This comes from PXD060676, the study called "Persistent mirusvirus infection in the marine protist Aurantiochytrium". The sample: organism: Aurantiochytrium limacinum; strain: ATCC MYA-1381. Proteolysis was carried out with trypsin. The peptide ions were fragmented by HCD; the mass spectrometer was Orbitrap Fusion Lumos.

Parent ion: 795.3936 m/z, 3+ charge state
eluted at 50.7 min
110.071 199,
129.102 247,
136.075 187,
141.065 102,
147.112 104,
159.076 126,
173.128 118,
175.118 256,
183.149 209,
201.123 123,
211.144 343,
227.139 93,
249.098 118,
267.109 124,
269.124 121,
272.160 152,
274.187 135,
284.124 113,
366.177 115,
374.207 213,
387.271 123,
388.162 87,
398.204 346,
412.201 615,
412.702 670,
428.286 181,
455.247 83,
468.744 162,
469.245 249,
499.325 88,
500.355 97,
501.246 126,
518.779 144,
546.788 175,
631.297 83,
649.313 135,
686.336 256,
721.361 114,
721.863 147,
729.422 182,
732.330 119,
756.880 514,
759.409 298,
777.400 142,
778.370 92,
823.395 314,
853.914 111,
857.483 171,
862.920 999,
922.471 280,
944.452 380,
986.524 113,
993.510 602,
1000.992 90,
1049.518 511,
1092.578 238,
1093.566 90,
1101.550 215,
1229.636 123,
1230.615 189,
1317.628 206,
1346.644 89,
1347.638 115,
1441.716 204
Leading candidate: RGPFGGNHVVGM(ox)TGDGVNDAPALK via the M+2 peak (probable, 90%)
Molecular formula: C101H160N32O33S; Monoisotopic mass: 2381.1546 Da; Share of listed intensity explained: 22%; Precursor neutral mass: 2383.159 Da (M+2 peak); Order not shown by the fragments: R1-N7, V10-D19, P21-L23
Identified fragments:
147.112 → y1
428.286 → y4
499.325 → y5
686.336 → b7
823.395 → b8
412.201 → b8++
922.471 → b9
129.102 → y1-H2O
110.071 → H immonium
412.702 → b8++ 13C